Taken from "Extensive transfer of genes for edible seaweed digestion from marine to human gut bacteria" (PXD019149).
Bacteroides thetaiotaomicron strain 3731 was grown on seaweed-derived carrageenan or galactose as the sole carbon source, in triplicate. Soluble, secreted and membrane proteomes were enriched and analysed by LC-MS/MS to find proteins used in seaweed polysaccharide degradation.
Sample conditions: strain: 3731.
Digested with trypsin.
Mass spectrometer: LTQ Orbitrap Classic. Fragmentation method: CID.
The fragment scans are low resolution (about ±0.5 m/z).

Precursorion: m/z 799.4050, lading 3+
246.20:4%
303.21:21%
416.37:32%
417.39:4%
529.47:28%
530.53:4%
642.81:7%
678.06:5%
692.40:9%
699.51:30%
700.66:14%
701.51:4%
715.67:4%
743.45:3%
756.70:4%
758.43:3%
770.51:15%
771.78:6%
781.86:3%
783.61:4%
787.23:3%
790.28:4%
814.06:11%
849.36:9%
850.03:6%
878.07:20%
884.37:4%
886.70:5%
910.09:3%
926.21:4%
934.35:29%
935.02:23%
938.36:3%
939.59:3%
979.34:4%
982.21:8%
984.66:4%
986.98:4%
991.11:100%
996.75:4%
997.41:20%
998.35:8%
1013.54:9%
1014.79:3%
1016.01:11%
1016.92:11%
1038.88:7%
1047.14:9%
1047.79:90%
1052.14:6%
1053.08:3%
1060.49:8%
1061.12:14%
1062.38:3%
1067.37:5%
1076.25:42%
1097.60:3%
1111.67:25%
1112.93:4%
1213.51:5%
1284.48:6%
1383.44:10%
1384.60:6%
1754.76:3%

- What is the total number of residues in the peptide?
  Its length is 22 residues.

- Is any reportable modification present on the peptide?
  None to report.

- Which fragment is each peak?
  246.20 y(2)+ | 303.21 y(3)+ | 416.37 y(4)+ | 417.39 y(4)+ M+1 | 529.47 y(5)+ | 530.53 y(5)+ M+1 | 642.81 b(11)++ | 692.40 b(12)++ | 699.51 y(7)+ | 770.51 y(8)+ | 814.06 b(14)++ | 849.36 b(15)++ | 878.07 b(16)++ | 884.37 b(7)+ | 934.35 b(17)++ or y(18)-H2O++ | 979.34 b(8)-H2O+ | 982.21 b(18)-H2O++ | 986.98 y(19)++ | 991.11 b(18)++ | 997.41 b(8)+ | 998.35 b(8)+ M+1 | 1013.54 y(10)+ | 1047.79 b(19)++ | 1060.49 y(20)++ | 1076.25 b(20)++ | 1111.67 b(21)++ | 1213.51 b(10)+ | 1284.48 b(11)+ | 1383.44 b(12)+ | 1384.60 b(12)+ M+1 | 1754.76 b(16)+

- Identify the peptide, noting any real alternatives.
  {"YIFSDEEISEAVNEAGLIIGAR": 0.99}